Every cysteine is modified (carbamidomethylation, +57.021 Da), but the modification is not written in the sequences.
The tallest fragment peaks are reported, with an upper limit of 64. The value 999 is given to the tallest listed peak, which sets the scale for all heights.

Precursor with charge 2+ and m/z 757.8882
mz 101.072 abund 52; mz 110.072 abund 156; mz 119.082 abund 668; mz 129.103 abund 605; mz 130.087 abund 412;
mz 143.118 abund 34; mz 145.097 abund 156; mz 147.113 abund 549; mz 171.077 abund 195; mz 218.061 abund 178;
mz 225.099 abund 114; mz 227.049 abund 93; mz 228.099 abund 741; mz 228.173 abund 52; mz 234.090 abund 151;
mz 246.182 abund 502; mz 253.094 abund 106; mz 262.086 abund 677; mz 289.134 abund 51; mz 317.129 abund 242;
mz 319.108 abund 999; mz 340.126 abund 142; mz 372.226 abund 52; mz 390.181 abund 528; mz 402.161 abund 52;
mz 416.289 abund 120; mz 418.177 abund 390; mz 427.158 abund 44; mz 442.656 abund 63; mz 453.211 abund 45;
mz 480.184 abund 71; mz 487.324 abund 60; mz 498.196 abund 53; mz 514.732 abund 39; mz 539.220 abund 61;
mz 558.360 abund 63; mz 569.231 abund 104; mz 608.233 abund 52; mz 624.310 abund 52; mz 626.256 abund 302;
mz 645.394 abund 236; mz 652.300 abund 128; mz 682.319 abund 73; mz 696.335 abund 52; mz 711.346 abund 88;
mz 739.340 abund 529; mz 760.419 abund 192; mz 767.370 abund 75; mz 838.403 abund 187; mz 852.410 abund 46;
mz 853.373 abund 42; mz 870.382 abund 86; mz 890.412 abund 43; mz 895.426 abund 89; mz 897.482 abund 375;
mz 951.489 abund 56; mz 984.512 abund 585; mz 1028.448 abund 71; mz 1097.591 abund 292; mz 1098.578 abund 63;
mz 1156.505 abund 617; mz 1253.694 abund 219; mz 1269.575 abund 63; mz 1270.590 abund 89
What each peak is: 147.113 y1 | 246.182 y2 | 416.289 y4 | 487.324 y5 | 558.360 y6 | 645.394 y7 | 760.419 y8 | 897.482 y9 | 984.512 y10 | 1097.591 y11 | 1253.694 y13 | 262.086 b2 | 319.108 b3 | 418.177 b4 | 870.382 b8 | 1028.448 b10 | 514.732 b10²⁺ | 1156.505 b12 | 129.103 y1-H2O | 130.087 y1-NH3 | 228.173 y2-H2O | 234.090 a2 | 390.181 a4 | 218.061 int(CG) | 225.099 int(SH) | 253.094 int(HD) | 317.129 int(CGV) | 340.126 int(SHD) | 427.158 int(SHDS) | 453.211 int(ISHD) | 110.072 Imm-H
Top hit: TCGVISHDSAAGIVK
Confidence: 99%
Next best: none close
Molecular formula: C63H107N19O22S
Theoretical neutral mass: 1513.7559 Da
Mass error: +3.9 ppm
Intensity explained: 66%
Bonds covered: 13 of 14
Protein: Aldehyde-alcohol dehydrogenase (adhE, A0A0B7H3C5)
Protein positions: 85-99
Order not fixed by the main ion series: T1-C2

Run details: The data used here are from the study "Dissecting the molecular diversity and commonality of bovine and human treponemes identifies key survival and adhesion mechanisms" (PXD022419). The digestion used trypsin. The instrument used was Q Exactive.